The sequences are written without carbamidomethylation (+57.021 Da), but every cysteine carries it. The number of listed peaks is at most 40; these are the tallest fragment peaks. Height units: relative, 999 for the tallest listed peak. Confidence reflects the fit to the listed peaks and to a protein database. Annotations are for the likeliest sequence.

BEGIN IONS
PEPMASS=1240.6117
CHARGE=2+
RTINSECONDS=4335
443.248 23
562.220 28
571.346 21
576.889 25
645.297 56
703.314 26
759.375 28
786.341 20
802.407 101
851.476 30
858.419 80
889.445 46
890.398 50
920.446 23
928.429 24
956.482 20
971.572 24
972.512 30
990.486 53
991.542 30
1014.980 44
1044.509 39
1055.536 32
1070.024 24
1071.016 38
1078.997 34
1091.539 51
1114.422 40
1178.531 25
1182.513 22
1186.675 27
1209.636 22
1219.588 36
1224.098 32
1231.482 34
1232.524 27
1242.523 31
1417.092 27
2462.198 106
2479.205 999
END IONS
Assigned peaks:
802.407: y7
889.445: y8
990.486: y9
1091.539: y10
1070.024: y20++
443.248: b4
645.297: b6
858.419: b8
1219.588: b11
1055.536: b10-NH3
Best match: IVETSDNVITM[+15.9949]GITTSPECIVGK (0.90)
Modified residues: oxidation on M11
Molecular formula: C104H178N26O39S2
Calculated monoisotopic mass: 2479.2186 Da
Error: -3.9 ppm
Intensity explained: 21%
Bonds covered: 9 of 22
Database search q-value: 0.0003
Neutral mass: 2479.209 Da

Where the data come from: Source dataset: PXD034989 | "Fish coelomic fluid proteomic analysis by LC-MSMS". Peptides were produced with trypsin as the protease. Spectrometer: timsTOF Pro.